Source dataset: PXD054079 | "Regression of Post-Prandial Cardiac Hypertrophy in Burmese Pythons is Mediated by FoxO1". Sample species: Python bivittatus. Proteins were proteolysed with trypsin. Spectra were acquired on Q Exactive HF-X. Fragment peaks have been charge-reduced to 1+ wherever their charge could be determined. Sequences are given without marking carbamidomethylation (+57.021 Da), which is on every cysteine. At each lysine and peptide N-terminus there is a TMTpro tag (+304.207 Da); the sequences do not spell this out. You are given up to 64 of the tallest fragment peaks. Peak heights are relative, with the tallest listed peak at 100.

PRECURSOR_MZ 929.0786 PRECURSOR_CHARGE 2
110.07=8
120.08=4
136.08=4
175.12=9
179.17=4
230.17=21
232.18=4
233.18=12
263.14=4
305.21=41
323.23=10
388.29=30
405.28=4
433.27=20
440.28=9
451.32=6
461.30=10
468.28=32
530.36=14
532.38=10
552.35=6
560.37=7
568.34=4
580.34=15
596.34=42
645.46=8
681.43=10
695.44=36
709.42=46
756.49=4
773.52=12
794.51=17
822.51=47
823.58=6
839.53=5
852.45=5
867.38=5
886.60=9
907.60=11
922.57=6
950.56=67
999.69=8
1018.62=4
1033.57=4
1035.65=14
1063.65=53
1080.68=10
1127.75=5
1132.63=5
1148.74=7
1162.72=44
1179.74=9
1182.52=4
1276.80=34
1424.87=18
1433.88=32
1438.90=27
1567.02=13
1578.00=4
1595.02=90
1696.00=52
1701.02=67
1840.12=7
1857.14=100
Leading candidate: YQLLQLVKPF
Estimated confidence: almost certain, 99%
Elemental formula: C78[13C]14H147N15[15N]4O20 | Theoretical neutral mass: 1856.1421 Da | Error: +0.3 ppm | Explained intensity: 61% | Cleavages seen: 8 of 9 | Protein match: Matrin-3 (MATR3, A0A9F2QXG2) | Protein's organism: Python bivittatus | Neutral mass: 1856.143 Da
Peak annotations: 120.08 (F immonium); 136.08 (Y immonium); 263.14 (y2+); 305.21 (whole tag); 440.28 (a1+); 468.28 (b1+); 530.36 (internal-KP); 532.38 (internal-VK); 568.34 (a2+); 596.34 (b2+); 645.46 (internal-LVK); 681.43 (a3+); 695.44 (y3+); 709.42 (b3+); 773.52 (internal-QLVK); 794.51 (y4+); 822.51 (b4+); 907.60 (y5+); 922.57 (a5+); 950.56 (b5+); 1018.62 (y6-NH3+); 1035.65 (y6+); 1063.65 (b6+); 1148.74 (y7+); 1162.72 (b7+); 1567.02 (a8+); 1578.00 (b8-NH3+); 1595.02 (b8+); 1857.14 (p+)